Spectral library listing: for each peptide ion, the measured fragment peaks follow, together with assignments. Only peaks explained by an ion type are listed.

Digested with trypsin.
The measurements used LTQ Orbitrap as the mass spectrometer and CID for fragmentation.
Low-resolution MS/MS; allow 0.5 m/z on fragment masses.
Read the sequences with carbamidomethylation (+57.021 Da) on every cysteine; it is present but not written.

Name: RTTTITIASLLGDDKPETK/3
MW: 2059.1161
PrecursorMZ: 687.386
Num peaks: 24
248.17 15 y2
464.29 29 b9-H2O++
474.39 29 y4
573.48 20 b5
585.44 12 y5-NH3
656.40 26 b6-H2O
787.55 64 b7
788.60 13 b7 iso1
832.50 23 y7
840.50 20 b8-H2O
841.38 12 b8-H2O iso1
858.64 25 b8
889.47 100 y8
890.52 32 y8 iso1
907.03 76 b17++
927.67 58 b9-H2O
928.56 20 b9-H2O iso1
945.60 29 b9
946.46 11 b9 iso1
1002.63 37 y9
1003.60 23 y9 iso1
1058.62 39 b10
1059.70 18 b10 iso1
1171.83 26 b11
ID confidence: very high

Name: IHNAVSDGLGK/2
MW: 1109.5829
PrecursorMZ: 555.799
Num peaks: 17
204.19 7 y2
251.17 44 b2
365.16 11 b3
374.40 20 y4
436.43 9 b4
499.67 62 y10++
535.25 15 b5
546.98 82 precursor-H2O++
576.47 14 y6
675.60 16 y7
737.50 12 b7
746.52 35 y8
747.62 6 y8 iso1
843.48 8 y9-NH3
860.44 100 y9
861.63 37 y9 iso1
907.47 10 b9
ID confidence: very high

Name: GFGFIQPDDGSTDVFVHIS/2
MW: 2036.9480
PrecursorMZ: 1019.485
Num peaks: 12
381.15 7 a4
409.27 11 b4
632.48 6 b6-H2O
650.32 7 b6
967.43 31 b18++
1061.52 6 y10
1176.60 7 y11
1388.68 100 y13
1389.66 34 y13 iso1
1436.60 11 b14
1498.59 6 y14-H2O
1629.66 16 y15
ID confidence: very high